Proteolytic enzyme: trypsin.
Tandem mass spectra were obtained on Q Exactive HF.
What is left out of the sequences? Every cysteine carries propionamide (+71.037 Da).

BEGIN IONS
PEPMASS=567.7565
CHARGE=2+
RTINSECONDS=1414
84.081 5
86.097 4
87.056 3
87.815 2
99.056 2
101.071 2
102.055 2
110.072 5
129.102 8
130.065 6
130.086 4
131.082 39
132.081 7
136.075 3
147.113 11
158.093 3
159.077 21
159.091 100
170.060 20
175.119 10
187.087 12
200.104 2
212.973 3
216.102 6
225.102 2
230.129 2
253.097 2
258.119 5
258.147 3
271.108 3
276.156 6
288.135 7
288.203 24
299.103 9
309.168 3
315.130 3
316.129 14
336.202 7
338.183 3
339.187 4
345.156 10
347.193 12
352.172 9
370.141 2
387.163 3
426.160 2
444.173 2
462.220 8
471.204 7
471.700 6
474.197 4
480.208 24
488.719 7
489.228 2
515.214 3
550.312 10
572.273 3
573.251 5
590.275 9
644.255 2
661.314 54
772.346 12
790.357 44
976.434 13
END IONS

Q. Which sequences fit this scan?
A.
- SAWEAQDAEK (confidence 0.99)

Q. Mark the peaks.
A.
- 147.11: y1
- 276.16: y2
- 347.19: y3
- 462.22: y4
- 590.28: y5
- 661.31: y6
- 790.36: y7
- 976.43: y8
- 488.72: y8 2+
- 159.08: b2
- 345.16: b3
- 474.20: b4
- 129.10: y1-H2O
- 130.09: y1-NH3
- 258.15: y2-H2O
- 572.27: y5-H2O
- 573.25: y5-NH3
- 772.35: y7-H2O
- 480.21: y8-NH3 2+
- 131.08: a2
- 200.10: internal-AQ
- 288.14: internal-WE-CO
- 315.13: internal-AQD
- 316.13: internal-WE
- 387.16: internal-AWE
- 444.17: internal-EAQD
- 84.08: immonium K-NH3
- 101.07: immonium Q
- 102.06: immonium E
- 159.09: immonium W